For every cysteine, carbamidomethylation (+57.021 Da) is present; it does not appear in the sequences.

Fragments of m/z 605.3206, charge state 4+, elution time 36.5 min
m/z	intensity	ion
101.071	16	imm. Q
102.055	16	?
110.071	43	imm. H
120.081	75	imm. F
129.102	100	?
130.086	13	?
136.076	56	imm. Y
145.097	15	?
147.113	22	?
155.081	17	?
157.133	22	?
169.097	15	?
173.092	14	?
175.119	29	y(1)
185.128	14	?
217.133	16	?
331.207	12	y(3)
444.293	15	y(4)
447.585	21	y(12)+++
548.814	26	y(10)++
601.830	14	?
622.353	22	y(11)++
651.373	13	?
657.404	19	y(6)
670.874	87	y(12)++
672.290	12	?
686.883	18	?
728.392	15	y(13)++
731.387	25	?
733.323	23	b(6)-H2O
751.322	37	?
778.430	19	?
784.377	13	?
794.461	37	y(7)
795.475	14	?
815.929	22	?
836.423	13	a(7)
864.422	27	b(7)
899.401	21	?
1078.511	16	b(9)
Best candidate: SYRDQTIVDPFSSKHNVIVGR (very strong, 99%)
Chemical formula: C106H168N32O33 | Calculated mass: 2417.2452 Da | Precursor mass error: +3.4 ppm | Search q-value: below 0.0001 | Source protein: Structural maintenance of chromosomes protein 3 (SMC3, Q9UQE7) | Protein's organism: Homo sapiens | Measured neutral mass: 2417.253 Da | Order not fixed by the main ion series: S1-I7, S12-K14, N16-V17, V19-G20

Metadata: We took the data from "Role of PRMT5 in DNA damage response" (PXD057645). The sample comes from Homo sapiens. The study examines PRMT5, a symmetric arginine dimethyltransferase, and its interacting nuclear and mitochondrial proteins in human cells, and evaluates arginine methylation of these partners. Sample details: treatment: untreated. Protein digestion was performed with trypsin. Instrument used: Orbitrap Exploris 240. Fragmentation used: HCD.